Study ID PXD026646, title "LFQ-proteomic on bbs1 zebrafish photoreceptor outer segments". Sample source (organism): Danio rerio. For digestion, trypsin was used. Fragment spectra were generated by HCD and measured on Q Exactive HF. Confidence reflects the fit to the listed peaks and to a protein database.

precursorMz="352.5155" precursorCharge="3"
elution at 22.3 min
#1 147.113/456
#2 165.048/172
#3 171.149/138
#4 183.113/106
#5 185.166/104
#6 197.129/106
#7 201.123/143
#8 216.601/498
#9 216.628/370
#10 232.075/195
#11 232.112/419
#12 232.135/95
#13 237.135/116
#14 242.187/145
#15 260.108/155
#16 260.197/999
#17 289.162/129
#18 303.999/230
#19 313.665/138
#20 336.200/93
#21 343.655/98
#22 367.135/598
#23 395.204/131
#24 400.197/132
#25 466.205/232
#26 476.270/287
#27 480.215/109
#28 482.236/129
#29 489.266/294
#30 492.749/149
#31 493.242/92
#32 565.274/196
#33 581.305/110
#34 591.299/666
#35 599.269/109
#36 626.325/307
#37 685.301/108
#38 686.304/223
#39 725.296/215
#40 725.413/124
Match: AC[Carbamidomethyl]VVHGGDLK
ID confidence: secure, 99%
Formula: C44H74N14O14S
Matched intensity: 41%
Protein: Sodium/potassium-transporting ATPase subunit alpha-1b isoform X1 (atp1a1b, A0AC58GEZ4)
Order not shown by the fragments: G7-D8
Ions assigned:
147.113	y1
216.628	y4^2
232.075	b2
242.187	y2-H2O
260.197	y2
313.665	y6^2
336.200	int(VVH)
367.135	int(HGGD)
489.266	y5
492.749	y9^2
626.325	y6